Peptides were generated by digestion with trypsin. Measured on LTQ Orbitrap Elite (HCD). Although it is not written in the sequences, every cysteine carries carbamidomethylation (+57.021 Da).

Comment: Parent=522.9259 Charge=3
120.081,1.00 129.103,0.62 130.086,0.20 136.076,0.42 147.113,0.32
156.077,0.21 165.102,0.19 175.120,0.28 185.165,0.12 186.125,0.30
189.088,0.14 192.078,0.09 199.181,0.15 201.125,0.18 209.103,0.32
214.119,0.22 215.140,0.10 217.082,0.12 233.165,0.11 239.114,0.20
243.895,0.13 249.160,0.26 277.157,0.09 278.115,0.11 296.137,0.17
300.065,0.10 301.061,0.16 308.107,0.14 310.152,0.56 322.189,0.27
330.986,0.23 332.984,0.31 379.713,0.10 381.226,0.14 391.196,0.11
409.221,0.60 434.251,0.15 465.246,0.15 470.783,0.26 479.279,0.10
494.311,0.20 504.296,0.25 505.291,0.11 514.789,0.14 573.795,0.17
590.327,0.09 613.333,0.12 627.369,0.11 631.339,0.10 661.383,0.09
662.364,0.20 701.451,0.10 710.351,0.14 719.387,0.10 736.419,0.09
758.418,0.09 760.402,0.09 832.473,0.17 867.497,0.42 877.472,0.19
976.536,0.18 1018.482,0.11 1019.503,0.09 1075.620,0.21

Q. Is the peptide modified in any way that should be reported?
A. Negative.

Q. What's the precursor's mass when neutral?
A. 1565.756 Da; that is (m/z − 1.00728) times 3.

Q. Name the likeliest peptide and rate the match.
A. FCIKEEFTHVEK
Posterior probability: 99%
Other possibilities: n/a

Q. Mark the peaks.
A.
147.113 → y1 +K
613.333 → y5
760.402 → y6 +F
1018.482 → y8 +EE
573.795 → y9^2 +K
710.351 → y11^2 +CI
308.107 → b2 +FC
129.103 → y1-18
130.086 → y1-17
120.081 → Imm-F

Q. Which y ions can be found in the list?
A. y1, y5, y6, y8, y9 and y11.

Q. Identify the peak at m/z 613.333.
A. m/z 613.333, ion y5, the last 5 residues (THVEK), charge 1+.